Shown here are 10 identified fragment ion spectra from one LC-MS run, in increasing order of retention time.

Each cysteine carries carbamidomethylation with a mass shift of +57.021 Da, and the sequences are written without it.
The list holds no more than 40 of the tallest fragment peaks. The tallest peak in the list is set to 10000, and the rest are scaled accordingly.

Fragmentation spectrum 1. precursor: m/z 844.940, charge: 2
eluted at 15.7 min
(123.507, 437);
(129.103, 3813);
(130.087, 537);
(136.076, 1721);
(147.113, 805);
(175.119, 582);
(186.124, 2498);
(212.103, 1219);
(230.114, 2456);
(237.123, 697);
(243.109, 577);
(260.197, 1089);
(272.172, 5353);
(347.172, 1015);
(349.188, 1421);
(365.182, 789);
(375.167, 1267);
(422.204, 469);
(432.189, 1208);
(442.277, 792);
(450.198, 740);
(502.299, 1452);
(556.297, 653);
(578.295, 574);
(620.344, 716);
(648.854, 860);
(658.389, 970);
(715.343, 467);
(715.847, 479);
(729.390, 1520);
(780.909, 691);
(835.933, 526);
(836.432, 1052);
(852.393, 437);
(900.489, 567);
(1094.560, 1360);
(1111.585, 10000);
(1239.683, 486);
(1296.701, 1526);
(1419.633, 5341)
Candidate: GATYGKPNNQGVNQLK, probability 0.99
Annotated peaks: 129.10 = y1-H2O; 130.09 = y1-NH3; 136.08 = Y immonium; 147.11 = y1; 186.12 = int. GK; 212.10 = b3-H2O; 230.11 = b3; 243.11 = int. NQ; 260.20 = y2; 349.19 = int. YGK; 375.17 = b4-H2O; 422.20 = a5; 432.19 = b5-H2O; 450.20 = b5; 502.30 = y4; 556.30 = y10 2+; 578.30 = b6; 620.34 = y11 2+; 648.85 = y12 2+; 658.39 = y6; 715.34 = b14 2+; 715.85 = b14 2+ isotope; 780.91 = y14 2+; 835.93 = prec-H2O 2+; 836.43 = prec-NH3 2+; 900.49 = y8; 1094.56 = y10-NH3; 1111.59 = y10; 1239.68 = y11; 1296.70 = y12

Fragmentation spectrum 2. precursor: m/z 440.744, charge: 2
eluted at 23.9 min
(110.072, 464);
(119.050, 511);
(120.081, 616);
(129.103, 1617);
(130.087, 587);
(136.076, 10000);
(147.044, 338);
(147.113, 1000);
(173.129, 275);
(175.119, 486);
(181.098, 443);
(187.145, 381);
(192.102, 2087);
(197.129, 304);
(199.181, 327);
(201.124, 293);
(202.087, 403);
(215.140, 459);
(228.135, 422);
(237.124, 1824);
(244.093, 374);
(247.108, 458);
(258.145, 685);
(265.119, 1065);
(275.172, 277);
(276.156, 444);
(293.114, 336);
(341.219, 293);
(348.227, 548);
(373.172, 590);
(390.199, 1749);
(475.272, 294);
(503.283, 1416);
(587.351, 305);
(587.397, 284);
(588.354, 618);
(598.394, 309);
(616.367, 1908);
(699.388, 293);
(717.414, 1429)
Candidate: YTLINEK, probability 0.99
Annotated peaks: 129.10 = y1-H2O; 130.09 = y1-NH3; 136.08 = Y immonium; 147.11 = y1; 187.15 = int. TL-CO; 197.13 = int. TL-H2O; 215.14 = int. TL; 228.14 = int. IN; 237.12 = a2; 244.09 = int. NE; 247.11 = b2-H2O; 258.15 = y2-H2O; 265.12 = b2; 276.16 = y2; 341.22 = int. LIN; 373.17 = y3-NH3; 390.20 = y3; 503.28 = y4; 616.37 = y5; 717.41 = y6

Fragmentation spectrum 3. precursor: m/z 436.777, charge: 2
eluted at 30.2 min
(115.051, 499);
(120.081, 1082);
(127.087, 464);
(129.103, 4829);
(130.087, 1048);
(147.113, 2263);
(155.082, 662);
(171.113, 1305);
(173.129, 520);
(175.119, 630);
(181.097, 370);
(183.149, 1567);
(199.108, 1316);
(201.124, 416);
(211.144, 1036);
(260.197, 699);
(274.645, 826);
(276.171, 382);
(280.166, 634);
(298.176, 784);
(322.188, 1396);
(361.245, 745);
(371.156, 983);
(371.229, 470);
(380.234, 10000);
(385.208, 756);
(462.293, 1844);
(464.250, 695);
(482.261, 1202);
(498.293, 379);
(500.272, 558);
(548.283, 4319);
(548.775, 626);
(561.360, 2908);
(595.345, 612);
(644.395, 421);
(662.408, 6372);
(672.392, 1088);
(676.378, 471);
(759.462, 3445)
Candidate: LPTVTTIK, probability 0.99
Annotated peaks: 129.10 = y1-H2O; 130.09 = y1-NH3; 147.11 = y1; 171.11 = int. PT-CO; 173.13 = int. TV-CO; 181.10 = int. PT-H2O; 183.15 = a2; 199.11 = int. PT; 201.12 = int. TV; 211.14 = b2; 260.20 = y2; 280.17 = int. PTV-H2O; 298.18 = int. PTV; 361.25 = y3; 371.23 = y7-H2O 2+; 380.23 = y7 2+; 462.29 = y4; 500.27 = int. PTVTT; 561.36 = y5; 595.35 = b6-H2O; 644.40 = y6-H2O; 662.41 = y6; 759.46 = y7

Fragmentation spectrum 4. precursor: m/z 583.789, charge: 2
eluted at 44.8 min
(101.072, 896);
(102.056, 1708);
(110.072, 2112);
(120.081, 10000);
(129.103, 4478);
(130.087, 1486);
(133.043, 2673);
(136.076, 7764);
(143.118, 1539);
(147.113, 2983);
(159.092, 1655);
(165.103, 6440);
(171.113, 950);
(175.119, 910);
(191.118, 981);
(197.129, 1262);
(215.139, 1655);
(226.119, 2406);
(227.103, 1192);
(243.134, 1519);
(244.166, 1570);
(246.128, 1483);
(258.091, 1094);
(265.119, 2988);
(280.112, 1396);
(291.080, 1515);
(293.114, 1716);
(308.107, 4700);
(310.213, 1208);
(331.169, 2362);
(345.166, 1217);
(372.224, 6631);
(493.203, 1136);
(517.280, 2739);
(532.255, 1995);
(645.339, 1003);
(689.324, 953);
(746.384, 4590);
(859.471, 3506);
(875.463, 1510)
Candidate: FCITLCPQK, probability 0.99
Annotated peaks: 101.07 = Q immonium; 120.08 = F immonium; 129.10 = y1-H2O; 130.09 = y1-NH3; 133.04 = C(cam) immonium; 147.11 = y1; 280.11 = a2; 308.11 = b2; 372.22 = y3; 532.26 = y4; 645.34 = y5; 746.38 = y6; 859.47 = y7

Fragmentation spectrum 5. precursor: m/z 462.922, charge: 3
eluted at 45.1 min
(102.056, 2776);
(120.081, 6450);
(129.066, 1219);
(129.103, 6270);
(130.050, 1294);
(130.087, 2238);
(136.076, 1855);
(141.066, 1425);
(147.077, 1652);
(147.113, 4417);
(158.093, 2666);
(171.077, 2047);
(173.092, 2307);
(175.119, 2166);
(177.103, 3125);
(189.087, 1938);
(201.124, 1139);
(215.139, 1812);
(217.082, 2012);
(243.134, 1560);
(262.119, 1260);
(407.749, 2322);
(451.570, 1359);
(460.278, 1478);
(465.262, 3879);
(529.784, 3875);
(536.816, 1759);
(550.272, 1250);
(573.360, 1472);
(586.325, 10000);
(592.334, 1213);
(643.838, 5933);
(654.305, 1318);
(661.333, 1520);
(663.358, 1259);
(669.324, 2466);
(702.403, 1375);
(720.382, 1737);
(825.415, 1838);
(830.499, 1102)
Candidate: NAELEKELEALK, probability 0.99
Annotated peaks: 102.06 = E immonium; 129.10 = y1-H2O; 130.09 = y1-NH3; 147.11 = y1; 158.09 = a2; 460.28 = y4; 536.82 = y9 2+; 573.36 = y5; 592.33 = y10-H2O 2+; 702.40 = y6; 830.50 = y7

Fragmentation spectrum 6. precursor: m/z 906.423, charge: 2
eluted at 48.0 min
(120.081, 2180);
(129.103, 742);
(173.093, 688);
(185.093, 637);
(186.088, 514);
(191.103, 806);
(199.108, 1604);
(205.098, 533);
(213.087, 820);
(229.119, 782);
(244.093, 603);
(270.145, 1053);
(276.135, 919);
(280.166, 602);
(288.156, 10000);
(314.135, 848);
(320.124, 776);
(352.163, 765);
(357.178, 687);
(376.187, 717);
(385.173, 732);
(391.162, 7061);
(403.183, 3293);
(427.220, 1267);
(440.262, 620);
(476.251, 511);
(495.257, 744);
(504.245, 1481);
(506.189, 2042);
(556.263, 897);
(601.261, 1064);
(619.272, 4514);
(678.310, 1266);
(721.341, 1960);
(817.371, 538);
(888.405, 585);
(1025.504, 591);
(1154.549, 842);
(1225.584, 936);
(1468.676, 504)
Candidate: ETLDQAEEDMYALRK, probability 0.90
Annotated peaks: 129.10 = y1-H2O; 213.09 = b2-H2O; 504.25 = y8-H2O 2+; 1025.50 = y8; 1154.55 = y9; 1225.58 = y10; 1468.68 = y12

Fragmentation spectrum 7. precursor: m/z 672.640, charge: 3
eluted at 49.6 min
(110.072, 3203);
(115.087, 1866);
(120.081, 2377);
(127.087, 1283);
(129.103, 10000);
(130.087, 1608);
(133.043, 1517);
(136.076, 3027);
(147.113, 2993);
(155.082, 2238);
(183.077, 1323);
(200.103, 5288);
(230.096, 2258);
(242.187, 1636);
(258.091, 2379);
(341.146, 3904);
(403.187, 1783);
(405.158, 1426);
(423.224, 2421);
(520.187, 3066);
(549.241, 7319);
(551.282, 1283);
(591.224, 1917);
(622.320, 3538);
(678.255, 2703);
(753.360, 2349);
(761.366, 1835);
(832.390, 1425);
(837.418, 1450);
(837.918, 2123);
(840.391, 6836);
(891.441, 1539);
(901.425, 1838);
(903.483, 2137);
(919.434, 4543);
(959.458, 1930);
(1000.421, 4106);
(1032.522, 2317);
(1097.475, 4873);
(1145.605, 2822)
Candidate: KLPFCDASPCSMAQFEK, probability 0.99
Annotated peaks: 120.08 = F immonium; 129.10 = y1-H2O; 130.09 = y1-NH3; 133.04 = C(cam) immonium; 147.11 = y1; 200.10 = int. AQ; 230.10 = int. PC-CO; 242.19 = b2; 258.09 = int. PC; 405.16 = int. PFC; 423.22 = y3; 520.19 = int. PFCD; 549.24 = y9 2+; 551.28 = y4; 591.22 = int. PFCDA; 622.32 = y5; 678.26 = int. PFCDAS; 753.36 = y6; 761.37 = b6; 840.39 = y7; 891.44 = a8; 901.43 = b8-H2O; 919.43 = b8; 1000.42 = y8; 1097.48 = y9

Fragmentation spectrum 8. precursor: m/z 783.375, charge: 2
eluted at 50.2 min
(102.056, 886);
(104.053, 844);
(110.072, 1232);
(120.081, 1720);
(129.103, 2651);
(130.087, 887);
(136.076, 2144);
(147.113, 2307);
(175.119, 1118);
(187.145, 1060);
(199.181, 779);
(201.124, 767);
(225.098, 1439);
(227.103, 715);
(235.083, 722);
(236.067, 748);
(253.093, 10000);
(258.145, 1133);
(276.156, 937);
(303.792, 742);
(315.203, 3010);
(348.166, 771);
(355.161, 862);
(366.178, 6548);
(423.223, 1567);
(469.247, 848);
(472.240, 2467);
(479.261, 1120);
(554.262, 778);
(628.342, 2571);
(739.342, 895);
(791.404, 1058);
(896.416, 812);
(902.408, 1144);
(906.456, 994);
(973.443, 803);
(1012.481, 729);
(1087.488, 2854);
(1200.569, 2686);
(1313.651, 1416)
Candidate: DHLINAYNAMFEK, probability 0.99
Annotated peaks: 102.06 = E immonium; 104.05 = M immonium; 110.07 = H immonium; 120.08 = F immonium; 129.10 = y1-H2O; 130.09 = y1-NH3; 136.08 = Y immonium; 147.11 = y1; 225.10 = a2; 235.08 = b2-H2O; 253.09 = b2; 258.15 = y2-H2O; 276.16 = y2; 348.17 = b3-H2O; 366.18 = b3; 423.22 = y3; 479.26 = b4; 554.26 = y4; 739.34 = y6; 902.41 = y7; 973.44 = y8; 1012.48 = b9; 1087.49 = y9; 1200.57 = y10; 1313.65 = y11

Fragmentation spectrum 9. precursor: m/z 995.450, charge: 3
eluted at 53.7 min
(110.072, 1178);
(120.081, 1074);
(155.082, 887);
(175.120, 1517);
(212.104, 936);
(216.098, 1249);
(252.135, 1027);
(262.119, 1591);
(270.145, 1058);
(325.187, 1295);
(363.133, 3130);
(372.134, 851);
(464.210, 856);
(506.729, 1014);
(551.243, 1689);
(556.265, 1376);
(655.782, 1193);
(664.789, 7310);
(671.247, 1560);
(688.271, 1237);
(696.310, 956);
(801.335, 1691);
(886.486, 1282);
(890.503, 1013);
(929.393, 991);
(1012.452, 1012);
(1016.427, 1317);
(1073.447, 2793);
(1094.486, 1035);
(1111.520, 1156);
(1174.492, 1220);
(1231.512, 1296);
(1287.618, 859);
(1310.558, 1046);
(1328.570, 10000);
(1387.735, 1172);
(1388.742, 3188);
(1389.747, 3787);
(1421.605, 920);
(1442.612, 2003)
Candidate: QSTPNCPVQVVANFNPGTGSQSYSSSDR, probability 0.90
Annotated peaks: 120.08 = F immonium; 155.08 = int. PG; 175.12 = y1; 212.10 = int. PN; 216.10 = b2; 262.12 = int. NF; 325.19 = int. PVQ; 372.13 = int. PNC; 464.21 = y4; 551.24 = y5; 655.78 = y13-H2O 2+; 664.79 = y13 2+; 671.25 = b6-NH3; 688.27 = b6; 696.31 = int. PNCPVQ; 801.34 = y7; 929.39 = y8; 1012.45 = b9; 1016.43 = y9; 1073.45 = y10; 1094.49 = b10-NH3; 1111.52 = b10; 1174.49 = y11; 1231.51 = y12; 1310.56 = y13-H2O; 1328.57 = y13; 1442.61 = y14

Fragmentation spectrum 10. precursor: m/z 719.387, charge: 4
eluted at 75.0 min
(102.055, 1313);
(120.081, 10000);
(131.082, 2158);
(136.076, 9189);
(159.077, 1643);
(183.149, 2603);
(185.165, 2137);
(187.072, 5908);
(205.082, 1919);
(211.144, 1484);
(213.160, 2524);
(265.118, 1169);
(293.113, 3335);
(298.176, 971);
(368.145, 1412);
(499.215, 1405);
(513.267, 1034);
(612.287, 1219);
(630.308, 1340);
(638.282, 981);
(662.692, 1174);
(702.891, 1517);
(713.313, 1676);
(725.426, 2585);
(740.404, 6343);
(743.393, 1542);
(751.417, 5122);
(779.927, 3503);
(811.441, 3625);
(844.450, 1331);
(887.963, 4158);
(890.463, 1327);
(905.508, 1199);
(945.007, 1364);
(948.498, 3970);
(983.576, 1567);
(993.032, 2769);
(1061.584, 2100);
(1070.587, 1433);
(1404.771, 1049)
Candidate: SAGSDVLLFPLSEGPPFVIHAPTGPVNR, probability 0.90
Annotated peaks: 102.06 = E immonium; 120.08 = F immonium; 131.08 = a2; 159.08 = b2; 183.15 = int. PL-CO; 185.17 = int. VL-CO; 187.07 = int. EG; 211.14 = int. PL; 213.16 = int. VL; 298.18 = int. PLS; 499.22 = b6-H2O; 630.31 = b7; 702.89 = y13 2+; 740.40 = y7; 743.39 = b8; 751.42 = y14 2+; 779.93 = y15 2+; 811.44 = y8; 844.45 = y16 2+; 887.96 = y17 2+; 890.46 = b9; 948.50 = y9; 993.03 = y19 2+; 1061.58 = y10; 1404.77 = y13

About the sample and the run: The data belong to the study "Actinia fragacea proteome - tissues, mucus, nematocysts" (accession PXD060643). The sample was sourced from Actinia fragacea. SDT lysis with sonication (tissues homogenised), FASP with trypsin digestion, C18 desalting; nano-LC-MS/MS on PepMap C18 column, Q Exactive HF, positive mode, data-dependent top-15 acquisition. Recorded for this sample: extract: SDT buffer protein extract, trypsin digest. Protein cleavage by trypsin. The mass spectrometer used was Q Exactive HF, with HCD as the fragmentation method.